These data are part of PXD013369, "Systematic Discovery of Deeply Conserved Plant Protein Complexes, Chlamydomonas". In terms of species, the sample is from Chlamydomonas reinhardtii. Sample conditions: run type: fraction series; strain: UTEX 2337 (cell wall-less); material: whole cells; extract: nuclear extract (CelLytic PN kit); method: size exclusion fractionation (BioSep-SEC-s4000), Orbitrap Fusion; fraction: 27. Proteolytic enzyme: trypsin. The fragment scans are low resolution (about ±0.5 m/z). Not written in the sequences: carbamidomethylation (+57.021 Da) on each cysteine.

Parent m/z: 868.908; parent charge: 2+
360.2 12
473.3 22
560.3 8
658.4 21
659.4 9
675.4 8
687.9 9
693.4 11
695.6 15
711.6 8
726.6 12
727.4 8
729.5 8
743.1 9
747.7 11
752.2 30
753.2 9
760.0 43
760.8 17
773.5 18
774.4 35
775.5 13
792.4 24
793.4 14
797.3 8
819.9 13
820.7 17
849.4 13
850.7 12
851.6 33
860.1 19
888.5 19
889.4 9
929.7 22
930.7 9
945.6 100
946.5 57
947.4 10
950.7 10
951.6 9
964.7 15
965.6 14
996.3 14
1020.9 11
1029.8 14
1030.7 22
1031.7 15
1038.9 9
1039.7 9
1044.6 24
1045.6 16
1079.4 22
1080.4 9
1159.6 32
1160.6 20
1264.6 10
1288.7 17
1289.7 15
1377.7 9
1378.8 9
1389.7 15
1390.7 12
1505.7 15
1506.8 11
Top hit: YALTEDVGDDGQLQGR
Estimated probability: 99%
PTMs: none
Formula: C72H113N21O29
Matched intensity: 63%
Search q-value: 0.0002
Source protein: PHD-type domain-containing protein (CHLRE_16g675950v5, A0A2K3CVE3)
Location: 73-88
Organism: Chlamydomonas reinhardtii
Observed mass: 1735.801 Da
Order taken from the database: Y1-A2, G11-Q12, G15-R16
Assigned peaks: 360.2: y3; 473.3: y4; 560.3: b5-H2O; 658.4: y6; 659.4: y6 M+1; 675.4: b6-H2O; 693.4: b6; 695.6: y13^2+; 752.2: y14^2+; 773.5: y7; 774.4: b7-H2O; 775.5: b7-H2O M+1; 792.4: b7; 793.4: b7 M+1; 849.4: b8; 860.1: prec-H2O^2+; 888.5: y8; 889.4: y8 M+1; 945.6: y9; 946.5: y9 M+1; 1044.6: y10; 1045.6: y10 M+1; 1079.4: b10; 1080.4: b10 M+1; 1159.6: y11; 1160.6: y11 M+1; 1264.6: b12; 1288.7: y12; 1289.7: y12 M+1; 1377.7: b13; 1378.8: b13 M+1; 1389.7: y13; 1390.7: y13 M+1; 1505.7: b14; 1506.8: b14 M+1